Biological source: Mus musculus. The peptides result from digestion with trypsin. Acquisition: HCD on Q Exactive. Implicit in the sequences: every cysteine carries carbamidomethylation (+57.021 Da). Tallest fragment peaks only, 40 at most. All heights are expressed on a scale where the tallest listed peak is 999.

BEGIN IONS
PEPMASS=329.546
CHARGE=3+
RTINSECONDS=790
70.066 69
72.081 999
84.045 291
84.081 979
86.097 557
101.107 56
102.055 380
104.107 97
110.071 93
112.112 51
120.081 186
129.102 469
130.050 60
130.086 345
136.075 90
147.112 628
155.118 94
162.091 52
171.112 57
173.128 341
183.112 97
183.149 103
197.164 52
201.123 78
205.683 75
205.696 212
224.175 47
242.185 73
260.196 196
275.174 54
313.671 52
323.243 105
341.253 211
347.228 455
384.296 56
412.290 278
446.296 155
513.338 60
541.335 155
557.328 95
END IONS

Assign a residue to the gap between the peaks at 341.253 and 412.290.
Observed difference: 71.037. Matching residue: alanine (A). Residue mass: 71.037.

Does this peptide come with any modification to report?
No reportable modification.

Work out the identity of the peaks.
147.11 → y1
260.20 → y2
347.23 → y3
446.30 → y4
242.19 → b2
341.25 → b3
412.29 → b4
541.34 → b5
129.10 → y1-H2O
130.09 → y1-NH3
557.33 → y5-H2O
224.18 → b2-H2O
323.24 → b3-H2O
101.11 → a1
384.30 → a4
513.34 → a5
171.11 → int(VA)
173.13 → int(SL-CO)
183.11 → int(SL-H2O)
201.12 → int(SL)
72.08 → immonium V
84.05 → immonium E-H2O
84.08 → immonium K-NH3
86.10 → immonium L/I
102.06 → immonium E

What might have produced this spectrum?
KLVAEVSLK
P(correct): 99%